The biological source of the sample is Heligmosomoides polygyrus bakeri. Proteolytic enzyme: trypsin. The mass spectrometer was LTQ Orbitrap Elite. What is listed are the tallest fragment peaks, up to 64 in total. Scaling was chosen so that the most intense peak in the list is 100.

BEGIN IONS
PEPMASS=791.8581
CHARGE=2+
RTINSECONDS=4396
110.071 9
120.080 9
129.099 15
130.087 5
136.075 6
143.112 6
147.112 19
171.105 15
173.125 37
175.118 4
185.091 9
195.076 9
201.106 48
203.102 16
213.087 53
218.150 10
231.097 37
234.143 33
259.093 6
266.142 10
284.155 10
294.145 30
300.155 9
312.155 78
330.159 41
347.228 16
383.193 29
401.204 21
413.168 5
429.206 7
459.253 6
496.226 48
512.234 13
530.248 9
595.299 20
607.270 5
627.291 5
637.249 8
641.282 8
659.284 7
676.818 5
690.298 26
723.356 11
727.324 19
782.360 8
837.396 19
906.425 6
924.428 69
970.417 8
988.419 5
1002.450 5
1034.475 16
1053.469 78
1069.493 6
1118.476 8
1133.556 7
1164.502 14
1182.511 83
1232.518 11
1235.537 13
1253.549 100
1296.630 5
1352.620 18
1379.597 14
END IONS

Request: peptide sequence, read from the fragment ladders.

The neutral mass of the precursor (m/z 791.8581, 2+) is 1581.702 Da.

y ladder, starting at 19.018 for water plus a proton, read from the C-terminus:
y1 147.112: +128.094 = K
y2 234.143: +87.031 = S
y3 347.228: +113.085 = L/I
y4 496.226: +148.998 = C(+45.99)
y5 595.299: +99.073 = V
y6 723.356: +128.057 = Q
y7 837.396: +114.040 = N
y8 924.428: +87.032 = S
y9 1053.469: +129.041 = E
y10 1182.511: +129.042 = E
y11 1253.549: +71.038 = A
y12 1352.620: +99.071 = V
What remains between the final y ion and the whole peptide (MH+)? 230.09 = possibly E + T, or M + V

The b ions, taken from the N-terminus, build up from a proton (1.007):
b2 231.097: +230.090 = possibly E + T, or M + V
b3 330.159: +99.062 = V
b4 401.204: +71.045 = A
b5 530.248: +129.044 = E
b6 659.284: +129.036 = E
b 988.419: +329.135 = an unresolved gap

Partial sequence: <230.090>VAEESNQVC(mmts)LSK. L stands for leucine or isoleucine, which have the same mass.

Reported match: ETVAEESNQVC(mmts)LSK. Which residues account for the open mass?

- ET: calculated 230.090, observed 230.090
Its calculated mass is 1581.701 Da, and the precursor gives 1581.702.

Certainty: almost certain
Identified fragments: y1-NH3 = 130.087, y1 = 147.112, a2 = 203.102, b2-H2O = 213.087, b2 = 231.097, y2 = 234.143, internal EE = 259.093, internal VAE = 300.155, b3-H2O = 312.155, b3 = 330.159, y3 = 347.228, b4-H2O = 383.193, b4 = 401.204, internal SNQV = 429.206, y4 = 496.226, b5-H2O = 512.234, b5 = 530.248, y5 = 595.299, b6-H2O = 641.282, b6 = 659.284, y12++ = 676.818, y6 = 723.356, y13++ = 727.324, y7 = 837.396, y8-H2O = 906.425, y8 = 924.428, b9-H2O = 970.417, b9 = 988.419, y9 = 1053.469, b10-H2O = 1069.493, y10-H2O = 1164.502, y10 = 1182.511, y11-H2O = 1235.537, y11 = 1253.549, y12 = 1352.620